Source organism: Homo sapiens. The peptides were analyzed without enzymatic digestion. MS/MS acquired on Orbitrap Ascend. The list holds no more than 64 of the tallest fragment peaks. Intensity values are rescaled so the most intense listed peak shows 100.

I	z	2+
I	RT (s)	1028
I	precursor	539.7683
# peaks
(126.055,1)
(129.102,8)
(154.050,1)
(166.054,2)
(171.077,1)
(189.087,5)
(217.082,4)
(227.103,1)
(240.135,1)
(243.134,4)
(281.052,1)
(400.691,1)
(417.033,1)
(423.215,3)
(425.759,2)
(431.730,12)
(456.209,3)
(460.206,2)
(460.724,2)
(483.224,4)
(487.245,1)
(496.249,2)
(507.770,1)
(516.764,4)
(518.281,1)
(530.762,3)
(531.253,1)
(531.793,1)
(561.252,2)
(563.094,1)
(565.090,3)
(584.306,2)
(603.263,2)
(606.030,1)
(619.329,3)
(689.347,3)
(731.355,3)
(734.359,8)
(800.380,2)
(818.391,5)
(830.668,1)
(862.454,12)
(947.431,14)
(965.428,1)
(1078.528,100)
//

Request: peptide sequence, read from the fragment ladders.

A precursor at m/z 539.7683 with charge 2+ means a neutral mass of 1077.522 Da.

Beginning at water plus a proton (19.018), read the y ions from the C-terminus:
y 518.281: +499.263 = a stretch of undetermined residues
y 619.329: +101.048 = T
y 734.359: +115.030 = D
y 862.454: +128.095 = K
From the end of the y ladder to the whole peptide (MH+): 216.08 = a gap consistent with C + L/I, or D + T, or E + S

From a start of one proton (1.007), the b ions read from the N-terminal end:
b2 217.082: +216.075 = a gap consistent with C + L/I, or D + T, or E + S
b4 460.206: +243.124 = a gap consistent with D + K, or R + S
b5 561.252: +101.046 = T
b6 689.347: +128.095 = K
b7 818.391: +129.044 = E
b8 947.431: +129.040 = E
How far from the last b ion to MH+ minus water? 113.09 = L/I

Reading, N- to C-terminus: <216.075>KDTKEEL (unresolved stretches are given as masses). L is written for L/I.

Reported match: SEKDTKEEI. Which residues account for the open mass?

SE accounts for the 216.075 gap (calc. 216.075).
The whole peptide comes to 1077.519 Da, against 1077.522 measured.

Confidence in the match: 0.99
Assignments:
y4: 518.281
y5: 619.329
y6: 734.359
y7: 862.454
y7^2: 431.730
y8^2: 496.249
b2: 217.082
b4: 460.206
b5: 561.252
b6: 689.347
b7: 818.391
b8: 947.431
y2-H2O: 243.134
y7-NH3^2: 423.215
y8-H2O^2: 487.245
b7-H2O: 800.380
b7-H2O^2: 400.691
a2: 189.087
p-H2O^2: 530.762
p-NH3^2: 531.253
p: 1078.528